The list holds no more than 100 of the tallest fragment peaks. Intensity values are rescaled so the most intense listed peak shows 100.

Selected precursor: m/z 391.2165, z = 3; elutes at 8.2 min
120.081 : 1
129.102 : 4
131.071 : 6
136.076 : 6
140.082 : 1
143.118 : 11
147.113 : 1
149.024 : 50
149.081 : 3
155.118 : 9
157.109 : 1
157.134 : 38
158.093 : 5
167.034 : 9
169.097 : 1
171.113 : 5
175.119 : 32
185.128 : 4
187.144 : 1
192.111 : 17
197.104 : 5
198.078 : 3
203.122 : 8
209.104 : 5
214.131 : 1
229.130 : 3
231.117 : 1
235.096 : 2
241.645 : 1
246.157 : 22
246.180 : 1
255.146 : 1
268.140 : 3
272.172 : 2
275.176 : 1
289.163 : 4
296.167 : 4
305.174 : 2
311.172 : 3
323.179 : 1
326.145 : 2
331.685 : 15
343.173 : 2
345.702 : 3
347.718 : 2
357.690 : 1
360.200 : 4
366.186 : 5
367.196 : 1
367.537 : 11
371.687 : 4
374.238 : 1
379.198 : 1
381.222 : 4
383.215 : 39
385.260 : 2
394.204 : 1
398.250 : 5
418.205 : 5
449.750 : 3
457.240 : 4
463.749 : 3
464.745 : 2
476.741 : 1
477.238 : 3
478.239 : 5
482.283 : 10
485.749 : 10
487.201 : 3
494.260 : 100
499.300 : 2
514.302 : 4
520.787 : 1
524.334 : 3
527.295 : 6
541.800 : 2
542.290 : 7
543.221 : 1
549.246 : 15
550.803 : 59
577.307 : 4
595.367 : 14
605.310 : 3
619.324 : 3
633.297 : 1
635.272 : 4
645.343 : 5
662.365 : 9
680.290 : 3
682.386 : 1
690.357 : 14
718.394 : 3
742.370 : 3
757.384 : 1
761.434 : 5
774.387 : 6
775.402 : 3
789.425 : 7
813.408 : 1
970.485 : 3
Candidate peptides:
* ALGREYVHAR, probability 0.99
Molecular formula: C51H82N18O14; Calculated mass: 1170.6258 Da; Precursor error: +1.6 ppm; Taxon: Mus musculus; Precursor neutral mass: 1170.628 Da
Interpreted peaks: 136.076 immonium Y, 143.118 internal LG-CO, 157.109 y1-H2O, 157.134 a2, 158.093 y1-NH3, 171.113 internal LG, 175.119 y1, 185.128 b2, 192.111 y3++, 209.104 internal HA, 214.131 internal GR, 229.130 y2-NH3, 241.645 y4++, 246.157 y2, 255.146 b5-H2O++, 323.179 y5++, 343.173 internal GRE, 366.186 y3-NH3, 367.537 y9+++, 381.222 b4-NH3, 383.215 y3, 398.250 b4, 457.240 y7-NH3++, 463.749 b8++, 482.283 y4, 485.749 y8-NH3++, 494.260 y8++, 499.300 a5, 527.295 b5, 541.800 y9-H2O++, 542.290 y9-NH3++, 550.803 y9++, 645.343 y5, 662.365 a6, 690.357 b6, 761.434 a7, 774.387 y6, 789.425 b7, 970.485 y8-NH3

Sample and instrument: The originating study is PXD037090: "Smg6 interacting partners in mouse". Derived from Mus musculus. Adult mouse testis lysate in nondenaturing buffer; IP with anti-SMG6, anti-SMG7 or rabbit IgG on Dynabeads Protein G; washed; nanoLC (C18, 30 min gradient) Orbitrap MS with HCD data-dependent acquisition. Sample details: material: testis lysate; treatment: immunoprecipitation with anti-SMG7. Peptides were produced with trypsin as the protease. Instrument: LTQ Orbitrap Elite (fragmentation by HCD).